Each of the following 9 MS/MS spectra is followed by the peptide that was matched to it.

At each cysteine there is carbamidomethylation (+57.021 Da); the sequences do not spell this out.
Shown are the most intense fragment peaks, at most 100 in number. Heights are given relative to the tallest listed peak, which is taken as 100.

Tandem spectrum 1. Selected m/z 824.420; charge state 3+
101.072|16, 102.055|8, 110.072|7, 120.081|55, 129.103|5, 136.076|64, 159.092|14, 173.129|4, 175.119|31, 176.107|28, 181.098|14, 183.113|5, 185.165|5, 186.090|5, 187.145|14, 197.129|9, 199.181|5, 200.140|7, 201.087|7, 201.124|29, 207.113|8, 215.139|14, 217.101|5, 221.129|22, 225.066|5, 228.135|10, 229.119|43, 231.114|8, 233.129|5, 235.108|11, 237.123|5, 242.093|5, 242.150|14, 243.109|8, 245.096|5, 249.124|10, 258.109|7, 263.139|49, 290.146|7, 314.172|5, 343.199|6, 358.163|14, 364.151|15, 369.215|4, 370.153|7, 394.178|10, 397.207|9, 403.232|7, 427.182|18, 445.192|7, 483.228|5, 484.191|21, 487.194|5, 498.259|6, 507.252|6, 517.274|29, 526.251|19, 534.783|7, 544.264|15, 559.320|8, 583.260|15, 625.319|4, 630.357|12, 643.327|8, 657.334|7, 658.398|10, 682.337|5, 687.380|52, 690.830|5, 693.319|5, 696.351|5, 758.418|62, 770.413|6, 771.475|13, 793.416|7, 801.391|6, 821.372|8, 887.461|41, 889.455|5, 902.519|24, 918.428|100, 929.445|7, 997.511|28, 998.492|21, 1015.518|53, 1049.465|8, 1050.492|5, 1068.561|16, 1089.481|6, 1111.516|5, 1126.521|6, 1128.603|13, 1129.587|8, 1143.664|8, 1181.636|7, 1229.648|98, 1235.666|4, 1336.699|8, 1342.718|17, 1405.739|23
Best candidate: VEESVVNQGWITLQEAGINLDR via the M+1 peak - good
Bonds covered: 18 of 21
Explained peaks: 101.072 -> Q immonium, 102.055 -> E immonium, 159.092 -> W immonium, 175.119 -> y_1, 187.145 -> internal IT-CO, 197.129 -> internal IT-H2O, 200.140 -> internal IN-CO, 201.087 -> internal EA, 201.124 -> a_2, 215.139 -> internal IT, 228.135 -> internal IN, 229.119 -> b_2, 242.150 -> internal LQ, 243.109 -> internal NQ, 258.109 -> internal QE, 290.146 -> y_2, 343.199 -> internal TLQ, 358.163 -> b_3, 403.232 -> y_3, 427.182 -> b_4-H2O, 445.192 -> b_4, 517.274 -> y_4, 526.251 -> b_5-H2O, 544.264 -> b_5, 625.319 -> b_6-H2O, 630.357 -> y_5, 643.327 -> b_6, 687.380 -> y_6, 758.418 -> y_7, 793.416 -> y_14++, 887.461 -> y_8, 997.511 -> y_9-H2O, 998.492 -> y_9-NH3, 1015.518 -> y_9, 1111.516 -> b_10-NH3, 1128.603 -> y_10, 1229.648 -> y_11, 1342.718 -> y_12

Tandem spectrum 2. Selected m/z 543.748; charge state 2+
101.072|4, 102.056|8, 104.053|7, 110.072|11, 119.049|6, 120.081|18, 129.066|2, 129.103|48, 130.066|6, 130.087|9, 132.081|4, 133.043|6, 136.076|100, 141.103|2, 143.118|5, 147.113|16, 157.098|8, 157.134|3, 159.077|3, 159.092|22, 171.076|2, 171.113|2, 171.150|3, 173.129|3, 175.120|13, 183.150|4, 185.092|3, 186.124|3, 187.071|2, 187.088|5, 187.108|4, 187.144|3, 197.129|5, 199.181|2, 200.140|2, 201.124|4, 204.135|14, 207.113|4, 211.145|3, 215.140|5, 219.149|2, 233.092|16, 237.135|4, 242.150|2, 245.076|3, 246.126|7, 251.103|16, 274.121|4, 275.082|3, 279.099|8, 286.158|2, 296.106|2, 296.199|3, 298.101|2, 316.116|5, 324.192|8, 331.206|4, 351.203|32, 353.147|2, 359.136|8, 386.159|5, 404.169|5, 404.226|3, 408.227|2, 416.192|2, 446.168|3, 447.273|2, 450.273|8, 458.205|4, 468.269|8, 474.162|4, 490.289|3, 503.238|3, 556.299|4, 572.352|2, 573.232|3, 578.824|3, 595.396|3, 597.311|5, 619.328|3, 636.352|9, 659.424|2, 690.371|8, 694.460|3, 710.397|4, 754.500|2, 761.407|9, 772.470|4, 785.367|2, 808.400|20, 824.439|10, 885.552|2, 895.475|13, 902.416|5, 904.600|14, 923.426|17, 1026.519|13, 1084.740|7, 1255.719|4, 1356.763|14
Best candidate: YDGDWVFGK - firm
Bonds covered: 7 of 8 | Species: Trypanosoma brucei
Explained peaks: 120.081 -> F immonium, 129.103 -> y_1-H2O, 130.087 -> y_1-NH3, 136.076 -> Y immonium, 147.113 -> y_1, 159.092 -> W immonium, 186.124 -> y_2-H2O, 187.108 -> y_2-NH3, 204.135 -> y_2, 251.103 -> a_2, 279.099 -> b_2, 351.203 -> y_3, 359.136 -> internal GDW, 450.273 -> y_4, 458.205 -> internal GDWV, 474.162 -> internal DGDW, 619.328 -> y_5-NH3, 636.352 -> y_5, 808.400 -> y_7, 923.426 -> y_8

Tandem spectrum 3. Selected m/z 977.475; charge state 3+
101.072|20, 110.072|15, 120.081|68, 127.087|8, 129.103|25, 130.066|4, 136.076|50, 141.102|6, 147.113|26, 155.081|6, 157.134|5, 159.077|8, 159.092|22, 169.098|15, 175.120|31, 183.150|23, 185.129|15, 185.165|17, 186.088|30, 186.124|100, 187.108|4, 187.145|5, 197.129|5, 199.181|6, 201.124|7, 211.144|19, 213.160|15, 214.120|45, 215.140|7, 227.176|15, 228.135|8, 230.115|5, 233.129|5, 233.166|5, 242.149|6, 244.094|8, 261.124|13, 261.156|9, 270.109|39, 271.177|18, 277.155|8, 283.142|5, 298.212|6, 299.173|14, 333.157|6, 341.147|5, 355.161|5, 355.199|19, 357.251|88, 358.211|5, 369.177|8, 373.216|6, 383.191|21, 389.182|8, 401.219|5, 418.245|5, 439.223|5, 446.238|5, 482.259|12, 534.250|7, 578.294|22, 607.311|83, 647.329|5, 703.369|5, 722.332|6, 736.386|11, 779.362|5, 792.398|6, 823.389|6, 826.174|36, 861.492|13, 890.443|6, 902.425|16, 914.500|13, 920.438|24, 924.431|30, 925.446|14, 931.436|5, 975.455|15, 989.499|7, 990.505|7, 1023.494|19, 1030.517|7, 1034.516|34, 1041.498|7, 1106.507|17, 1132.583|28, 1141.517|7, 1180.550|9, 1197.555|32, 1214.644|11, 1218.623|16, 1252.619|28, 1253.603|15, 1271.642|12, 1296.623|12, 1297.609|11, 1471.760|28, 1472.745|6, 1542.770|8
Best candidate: TGLFKDGEVTFAPGDIVCVTTDPAYEK - good
Bonds covered: 9 of 26 | Species: Trypanosoma brucei
Explained peaks: 120.081 -> F immonium, 129.103 -> y_1-H2O, 130.066 -> y_2-NH3++, 136.076 -> Y immonium, 147.113 -> y_1, 159.077 -> b_2, 270.109 -> internal PGD, 341.147 -> internal APGD, 383.191 -> internal PGDI, 401.219 -> b_4-H2O, 439.223 -> y_3, 482.259 -> internal PGDIV, 607.311 -> y_5, 722.332 -> y_6, 823.389 -> y_7, 924.431 -> y_8, 1023.494 -> y_9, 1030.517 -> b_10-H2O, 1106.507 -> y_20++

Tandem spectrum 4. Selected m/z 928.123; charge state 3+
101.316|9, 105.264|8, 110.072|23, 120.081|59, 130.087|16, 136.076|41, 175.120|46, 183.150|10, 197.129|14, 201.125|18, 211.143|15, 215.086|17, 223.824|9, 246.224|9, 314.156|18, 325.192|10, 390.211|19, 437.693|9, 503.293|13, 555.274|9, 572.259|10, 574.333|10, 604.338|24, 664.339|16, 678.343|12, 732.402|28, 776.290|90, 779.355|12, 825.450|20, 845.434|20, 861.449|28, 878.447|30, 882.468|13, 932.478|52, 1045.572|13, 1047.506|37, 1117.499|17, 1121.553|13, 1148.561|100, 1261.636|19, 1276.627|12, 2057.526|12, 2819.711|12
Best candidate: MTVEGSMLQTTLTQLTDAEQTLNTR - good
Bonds covered: 10 of 24 | Species: Trypanosoma brucei
Explained peaks: 175.120 -> y_1, 201.125 -> internal TV, 215.086 -> b_2-H2O, 314.156 -> b_3-H2O, 390.211 -> y_3, 503.293 -> y_4, 604.338 -> y_5, 732.402 -> y_6, 861.449 -> y_7, 932.478 -> y_8, 1047.506 -> y_9, 1148.561 -> y_10, 1261.636 -> y_11

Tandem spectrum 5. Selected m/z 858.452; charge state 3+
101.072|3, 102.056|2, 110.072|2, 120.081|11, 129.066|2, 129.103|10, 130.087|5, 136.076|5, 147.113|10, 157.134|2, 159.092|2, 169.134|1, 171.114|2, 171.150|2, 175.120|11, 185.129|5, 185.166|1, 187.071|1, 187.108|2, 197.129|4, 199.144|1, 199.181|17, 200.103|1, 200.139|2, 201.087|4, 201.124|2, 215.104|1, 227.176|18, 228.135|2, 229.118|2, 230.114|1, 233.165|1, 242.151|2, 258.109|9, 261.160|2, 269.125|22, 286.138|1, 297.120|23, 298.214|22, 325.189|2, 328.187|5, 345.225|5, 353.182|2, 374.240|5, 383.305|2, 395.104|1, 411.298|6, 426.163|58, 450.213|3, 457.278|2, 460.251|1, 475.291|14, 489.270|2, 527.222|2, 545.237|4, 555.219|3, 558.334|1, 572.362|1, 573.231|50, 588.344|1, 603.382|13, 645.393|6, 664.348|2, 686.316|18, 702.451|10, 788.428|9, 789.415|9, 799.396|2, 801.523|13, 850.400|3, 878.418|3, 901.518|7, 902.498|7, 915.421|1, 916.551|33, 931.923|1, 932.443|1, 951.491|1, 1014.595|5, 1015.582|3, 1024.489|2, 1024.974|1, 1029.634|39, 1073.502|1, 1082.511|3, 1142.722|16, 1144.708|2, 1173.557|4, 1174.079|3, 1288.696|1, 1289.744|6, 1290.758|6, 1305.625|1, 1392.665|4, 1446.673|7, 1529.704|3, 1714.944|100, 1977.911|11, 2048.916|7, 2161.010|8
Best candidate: VVDGCFAQLQEQALLITEVNGLR - good
Bonds covered: 8 of 22 | Species: Trypanosoma brucei
Explained peaks: 101.072 -> Q immonium, 102.056 -> E immonium, 120.081 -> F immonium, 171.150 -> a_2, 175.120 -> y_1, 199.144 -> b_2, 345.225 -> y_3, 353.182 -> b_4-H2O, 558.334 -> y_5, 788.428 -> y_7, 901.518 -> y_8, 1014.595 -> y_9, 1446.673 -> b_13

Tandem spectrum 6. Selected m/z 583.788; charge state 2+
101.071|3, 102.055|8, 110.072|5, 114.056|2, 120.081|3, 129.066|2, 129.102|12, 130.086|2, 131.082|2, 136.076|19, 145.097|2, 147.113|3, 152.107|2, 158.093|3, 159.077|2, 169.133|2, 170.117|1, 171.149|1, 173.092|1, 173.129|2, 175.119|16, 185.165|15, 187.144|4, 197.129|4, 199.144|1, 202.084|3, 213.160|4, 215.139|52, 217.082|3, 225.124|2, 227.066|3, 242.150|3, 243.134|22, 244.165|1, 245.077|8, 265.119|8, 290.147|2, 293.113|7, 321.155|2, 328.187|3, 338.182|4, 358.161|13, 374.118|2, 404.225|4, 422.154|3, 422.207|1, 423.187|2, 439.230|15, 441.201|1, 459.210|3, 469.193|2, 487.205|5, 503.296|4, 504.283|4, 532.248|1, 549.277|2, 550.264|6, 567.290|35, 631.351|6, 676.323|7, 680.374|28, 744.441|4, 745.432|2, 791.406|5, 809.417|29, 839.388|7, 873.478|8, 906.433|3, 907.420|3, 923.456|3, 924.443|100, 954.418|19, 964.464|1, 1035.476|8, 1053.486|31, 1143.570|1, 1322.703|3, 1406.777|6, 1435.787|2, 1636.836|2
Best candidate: LVDYGDEVTR - firm
Bonds covered: 6 of 9 | Species: Trypanosoma brucei
Explained peaks: 102.055 -> E immonium, 136.076 -> Y immonium, 158.093 -> y_1-NH3, 175.119 -> y_1, 185.165 -> a_2, 213.160 -> b_2, 328.187 -> b_3, 504.283 -> y_4, 676.323 -> y_6, 839.388 -> y_7, 954.418 -> y_8, 1035.476 -> y_9-H2O, 1053.486 -> y_9

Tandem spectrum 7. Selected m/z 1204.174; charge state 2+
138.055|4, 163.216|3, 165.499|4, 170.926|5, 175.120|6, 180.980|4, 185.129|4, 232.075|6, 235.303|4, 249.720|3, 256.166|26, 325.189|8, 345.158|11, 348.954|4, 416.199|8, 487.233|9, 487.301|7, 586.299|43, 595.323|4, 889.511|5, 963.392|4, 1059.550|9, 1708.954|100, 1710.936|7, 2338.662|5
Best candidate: LAAICAVPLVLQVESLQDVVNR - good
Bonds covered: 6 of 21 | Species: Trypanosoma brucei
Explained peaks: 175.120 -> y_1, 185.129 -> b_2, 232.075 -> internal CA, 256.166 -> b_3, 345.158 -> internal AIC, 416.199 -> internal AAIC, 487.301 -> y_4, 1059.550 -> y_9, 1708.954 -> y_15

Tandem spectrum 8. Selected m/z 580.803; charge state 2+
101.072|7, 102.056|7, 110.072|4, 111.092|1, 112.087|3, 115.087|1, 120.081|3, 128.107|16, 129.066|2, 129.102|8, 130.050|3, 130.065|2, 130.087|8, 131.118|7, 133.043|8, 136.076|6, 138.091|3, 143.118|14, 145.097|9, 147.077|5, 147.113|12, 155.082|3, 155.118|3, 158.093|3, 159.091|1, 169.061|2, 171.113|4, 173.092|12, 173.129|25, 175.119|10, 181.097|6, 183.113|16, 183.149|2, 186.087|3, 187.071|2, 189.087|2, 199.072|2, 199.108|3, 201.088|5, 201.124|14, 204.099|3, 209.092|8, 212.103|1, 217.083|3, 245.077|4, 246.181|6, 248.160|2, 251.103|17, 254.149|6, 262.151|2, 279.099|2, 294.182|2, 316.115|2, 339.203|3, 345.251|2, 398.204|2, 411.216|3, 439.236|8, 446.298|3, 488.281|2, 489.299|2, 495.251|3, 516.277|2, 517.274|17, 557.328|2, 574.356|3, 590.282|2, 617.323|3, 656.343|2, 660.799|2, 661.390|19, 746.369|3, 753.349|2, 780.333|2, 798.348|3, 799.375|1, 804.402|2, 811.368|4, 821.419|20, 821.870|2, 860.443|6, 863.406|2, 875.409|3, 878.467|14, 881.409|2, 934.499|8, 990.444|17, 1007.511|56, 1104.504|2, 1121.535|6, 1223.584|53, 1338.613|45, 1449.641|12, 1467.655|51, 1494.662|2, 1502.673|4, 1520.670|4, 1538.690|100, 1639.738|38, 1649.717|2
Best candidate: EPLCSQTVVK - good
Bonds covered: 9 of 9 | Species: Trypanosoma brucei
Explained peaks: 101.072 -> Q immonium, 102.056 -> a_1, 129.102 -> y_1-H2O, 130.087 -> y_1-NH3, 133.043 -> C(cam) immonium, 147.113 -> y_1, 199.108 -> a_2, 209.092 -> b_2-H2O, 246.181 -> y_2, 345.251 -> y_3, 411.216 -> y_7++, 446.298 -> y_4, 516.277 -> y_9++, 557.328 -> y_5-NH3, 574.356 -> y_5, 661.390 -> y_6, 798.348 -> b_7-H2O, 804.402 -> y_7-NH3, 821.419 -> y_7, 934.499 -> y_8

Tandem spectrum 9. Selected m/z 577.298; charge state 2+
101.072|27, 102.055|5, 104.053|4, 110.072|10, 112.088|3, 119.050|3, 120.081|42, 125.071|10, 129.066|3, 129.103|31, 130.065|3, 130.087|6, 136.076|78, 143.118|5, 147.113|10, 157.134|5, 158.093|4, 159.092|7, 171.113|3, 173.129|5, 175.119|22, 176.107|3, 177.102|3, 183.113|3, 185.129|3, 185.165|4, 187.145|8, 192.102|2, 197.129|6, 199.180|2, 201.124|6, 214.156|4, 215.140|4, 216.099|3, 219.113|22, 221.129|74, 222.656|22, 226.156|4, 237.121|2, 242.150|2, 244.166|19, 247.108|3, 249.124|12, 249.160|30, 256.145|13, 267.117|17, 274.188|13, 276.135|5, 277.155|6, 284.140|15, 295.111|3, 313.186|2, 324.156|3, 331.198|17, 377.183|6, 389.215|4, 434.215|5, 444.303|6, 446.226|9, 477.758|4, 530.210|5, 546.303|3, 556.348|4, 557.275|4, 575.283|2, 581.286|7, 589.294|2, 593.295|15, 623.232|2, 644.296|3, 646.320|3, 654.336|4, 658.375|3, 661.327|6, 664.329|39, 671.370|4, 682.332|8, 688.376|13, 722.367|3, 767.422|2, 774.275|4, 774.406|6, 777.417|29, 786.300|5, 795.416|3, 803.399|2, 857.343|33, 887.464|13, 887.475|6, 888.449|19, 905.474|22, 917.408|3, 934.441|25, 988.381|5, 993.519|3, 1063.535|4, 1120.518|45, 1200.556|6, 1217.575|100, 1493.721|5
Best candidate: TFQLAFDSPK - firm
Bonds covered: 8 of 9 | Species: Trypanosoma brucei
Explained peaks: 101.072 -> Q immonium, 120.081 -> F immonium, 129.103 -> y_1-H2O, 130.087 -> y_1-NH3, 147.113 -> y_1, 221.129 -> a_2, 226.156 -> y_2-H2O, 244.166 -> y_2, 249.124 -> b_2, 313.186 -> y_3-H2O, 324.156 -> y_6-NH3++, 331.198 -> y_3, 377.183 -> b_3, 389.215 -> y_7++, 446.226 -> y_4, 575.283 -> y_5-H2O, 593.295 -> y_5, 646.320 -> y_6-H2O, 664.329 -> y_6, 777.417 -> y_7, 887.464 -> y_8-H2O, 888.449 -> y_8-NH3, 905.474 -> y_8

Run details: The sample derives from Trypanosoma brucei. Protease for the digest: trypsin. Mass spectrometer used: Q Exactive. Where isotope peaks gave a fragment's charge, it was converted to its singly charged m/z.